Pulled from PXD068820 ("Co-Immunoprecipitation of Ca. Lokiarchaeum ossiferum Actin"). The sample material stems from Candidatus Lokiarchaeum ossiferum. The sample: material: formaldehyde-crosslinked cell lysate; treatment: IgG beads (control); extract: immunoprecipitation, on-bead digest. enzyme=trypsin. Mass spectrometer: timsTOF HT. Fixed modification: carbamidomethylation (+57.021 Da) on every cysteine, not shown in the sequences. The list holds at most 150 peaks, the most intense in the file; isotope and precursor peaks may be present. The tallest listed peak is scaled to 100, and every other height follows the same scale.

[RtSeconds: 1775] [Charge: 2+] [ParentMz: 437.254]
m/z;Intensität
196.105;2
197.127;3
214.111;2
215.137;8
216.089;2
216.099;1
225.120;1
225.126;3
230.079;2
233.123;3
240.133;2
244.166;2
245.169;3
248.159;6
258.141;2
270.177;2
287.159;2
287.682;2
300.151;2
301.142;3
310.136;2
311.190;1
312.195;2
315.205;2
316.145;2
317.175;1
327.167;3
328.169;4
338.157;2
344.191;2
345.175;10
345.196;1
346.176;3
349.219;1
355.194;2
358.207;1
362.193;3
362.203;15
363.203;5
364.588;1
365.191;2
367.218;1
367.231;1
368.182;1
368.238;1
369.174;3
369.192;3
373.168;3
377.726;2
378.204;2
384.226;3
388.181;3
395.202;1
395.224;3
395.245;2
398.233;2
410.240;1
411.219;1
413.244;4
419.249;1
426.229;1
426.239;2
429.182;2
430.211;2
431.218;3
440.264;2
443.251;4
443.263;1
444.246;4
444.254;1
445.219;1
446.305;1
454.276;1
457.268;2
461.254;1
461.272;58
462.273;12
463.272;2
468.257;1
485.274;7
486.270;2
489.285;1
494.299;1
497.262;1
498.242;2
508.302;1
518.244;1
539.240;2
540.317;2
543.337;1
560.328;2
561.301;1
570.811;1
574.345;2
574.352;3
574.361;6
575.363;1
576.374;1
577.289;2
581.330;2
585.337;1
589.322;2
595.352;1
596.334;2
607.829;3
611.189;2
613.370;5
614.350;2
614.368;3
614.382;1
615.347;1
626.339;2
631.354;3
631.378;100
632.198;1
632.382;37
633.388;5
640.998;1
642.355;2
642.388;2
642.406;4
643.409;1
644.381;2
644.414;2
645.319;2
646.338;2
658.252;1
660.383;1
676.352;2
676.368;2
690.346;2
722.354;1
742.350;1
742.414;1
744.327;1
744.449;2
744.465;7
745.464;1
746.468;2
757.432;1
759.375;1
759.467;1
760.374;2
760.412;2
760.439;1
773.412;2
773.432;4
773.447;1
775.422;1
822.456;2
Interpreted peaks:
y2 248.159
y3 362.203
y4 461.272
y5 574.352
y5^2+ 287.682
y6 631.378
y7 744.465
b3 300.151
b4 413.244
b6 626.339
y3-H2O 344.191
y3-NH3 345.175
y4-H2O 443.263
y4-NH3 444.246
y6-H2O 613.370
y6-NH3 614.350
b2-H2O 225.126
b4-H2O 395.224
b5-H2O 494.299
a2 215.137
internal NT 216.099
internal GLVN 384.226
y3-NH3 iso1 346.176
y3 iso1 363.203
y4 iso1 462.273
y4 iso2 463.272
y6-H2O iso1 614.368
y6 iso1 632.382
y6 iso2 633.388
y7 iso1 745.464
Peptide: ELGLVNTK
Confidence: near certain, 99%
Calculated mass: 872.4967 Da
Bonds covered: 6 of 7
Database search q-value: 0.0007
Source protein: Fructose-bisphosphate aldolase class 2 (NEF87_000622, A0ABY6HN82)
Protein positions: 6-13
Order not fixed by the main ion series: T7-K8